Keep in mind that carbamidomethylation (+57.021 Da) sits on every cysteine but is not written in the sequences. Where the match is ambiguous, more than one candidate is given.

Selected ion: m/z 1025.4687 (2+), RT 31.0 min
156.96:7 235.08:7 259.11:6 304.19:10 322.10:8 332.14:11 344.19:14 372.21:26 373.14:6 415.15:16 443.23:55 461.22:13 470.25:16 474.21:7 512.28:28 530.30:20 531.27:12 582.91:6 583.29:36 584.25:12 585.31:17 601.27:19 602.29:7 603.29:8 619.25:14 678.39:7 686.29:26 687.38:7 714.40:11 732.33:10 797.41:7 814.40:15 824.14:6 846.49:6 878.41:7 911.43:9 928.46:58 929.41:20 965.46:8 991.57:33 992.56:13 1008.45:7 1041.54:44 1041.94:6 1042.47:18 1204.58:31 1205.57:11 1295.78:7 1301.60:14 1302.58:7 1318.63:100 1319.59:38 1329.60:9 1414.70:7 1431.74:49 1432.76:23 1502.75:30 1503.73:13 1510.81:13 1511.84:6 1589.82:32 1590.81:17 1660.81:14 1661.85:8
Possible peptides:
1. EPYASAINYINQTDCYK | confident, 99%
Calculated mass: 2048.9150 Da
Error: +3.8 ppm
Intensity explained: 77%
Backbone bonds with an ion: 12 of 16
Organism: Nitrosopumilus maritimus
Explained peaks:
372.21: b3-H2O
373.14: b3-H2O 13C
443.23: b4-H2O
461.22: b4
470.25: y3
512.28: y8-H2O++
530.30: b5-H2O
585.31: y4
601.27: b6-H2O
619.25: b6
686.29: y5
687.38: y5 13C
714.40: b7-H2O
732.33: b7
797.41: y6-NH3
814.40: y6
846.49: b8
911.43: y7-NH3
928.46: y7
929.41: y7 13C
991.57: b9-H2O
992.56: b9-H2O 13C
1041.54: y8
1204.58: y9
1205.57: y9 13C
1301.60: y10-NH3
1302.58: y10-NH3 13C
1318.63: y10
1319.59: y10 13C
1414.70: y11-NH3
1431.74: y11
1432.76: y11 13C
1502.75: y12
1503.73: y12 13C
1589.82: y13
1590.81: y13 13C
1660.81: y14
1661.85: y14 13C

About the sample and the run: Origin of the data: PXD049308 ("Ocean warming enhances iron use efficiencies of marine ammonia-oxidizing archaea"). In terms of species, the sample is from Nitrosopumilus maritimus SCM1. Experimental condition: strain: SCM1; material: whole cells; medium: trace metal clean medium with 1 mM ammonia. The proteins had been digested by trypsin. The instrument was Orbitrap Fusion. Expect fragment mass errors of up to 0.5 m/z.